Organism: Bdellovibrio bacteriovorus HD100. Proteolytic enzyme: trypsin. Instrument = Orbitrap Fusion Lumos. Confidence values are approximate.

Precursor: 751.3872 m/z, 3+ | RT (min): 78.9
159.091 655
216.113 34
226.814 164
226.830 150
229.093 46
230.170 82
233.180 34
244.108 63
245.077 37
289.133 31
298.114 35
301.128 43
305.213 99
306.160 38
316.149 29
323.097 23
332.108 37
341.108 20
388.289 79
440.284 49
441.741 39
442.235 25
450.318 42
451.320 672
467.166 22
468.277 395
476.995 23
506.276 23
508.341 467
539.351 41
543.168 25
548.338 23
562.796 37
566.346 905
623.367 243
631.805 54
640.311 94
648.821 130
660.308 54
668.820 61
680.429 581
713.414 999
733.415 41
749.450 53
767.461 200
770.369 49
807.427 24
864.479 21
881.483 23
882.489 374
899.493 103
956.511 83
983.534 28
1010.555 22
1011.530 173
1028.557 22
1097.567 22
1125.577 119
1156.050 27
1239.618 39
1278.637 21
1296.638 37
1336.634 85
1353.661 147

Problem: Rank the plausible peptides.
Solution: [TMTpro]-YVLSDENNGGWFDK[TMTpro] (near certain)

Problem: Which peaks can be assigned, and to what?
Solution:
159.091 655 Imm-W
216.113 34 GW-CO internal
226.814 164 ?
226.830 150 ?
229.093 46 NN internal
230.170 82 ?
233.180 34 ?
244.108 63 GW internal
245.077 37 DE internal
289.133 31 ?
298.114 35 ?
301.128 43 GGW internal
305.213 99 tag ion
306.160 38 ?
316.149 29 LSD internal
323.097 23 ?
332.108 37 SDE internal
341.108 20 ?
388.289 79 ?
440.284 49 a1
441.741 39 y4-NH3 2+
442.235 25 ?
450.318 42 ?
451.320 672 y1
467.166 22 ?
468.277 395 b1
476.995 23 ?
506.276 23 ?
508.341 467 ?
539.351 41 a2
543.168 25 ?
548.338 23 y2-H2O
562.796 37 ?
566.346 905 y2
623.367 243 ?
631.805 54 ?
640.311 94 ?
648.821 130 ?
660.308 54 ?
668.820 61 ?
680.429 581 b3
713.414 999 y3
733.415 41 ?
749.450 53 b4-H2O
767.461 200 b4
770.369 49 ?
807.427 24 ?
864.479 21 b5-H2O
881.483 23 y4-H2O
882.489 374 b5
899.493 103 y4
956.511 83 y5
983.534 28 a6
1010.555 22 ?
1011.530 173 b6
1028.557 22 ?
1097.567 22 ?
1125.577 119 b7
1156.050 27 ?
1239.618 39 b8
1278.637 21 b9-H2O
1296.638 37 b9
1336.634 85 b10-NH3
1353.661 147 b10

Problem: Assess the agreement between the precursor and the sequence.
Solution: The m/z calculates to 751.3875, so the error is -0.4 ppm.

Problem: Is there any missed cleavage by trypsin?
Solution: No.

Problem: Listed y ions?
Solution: y1, y2, y3, y4 and y5.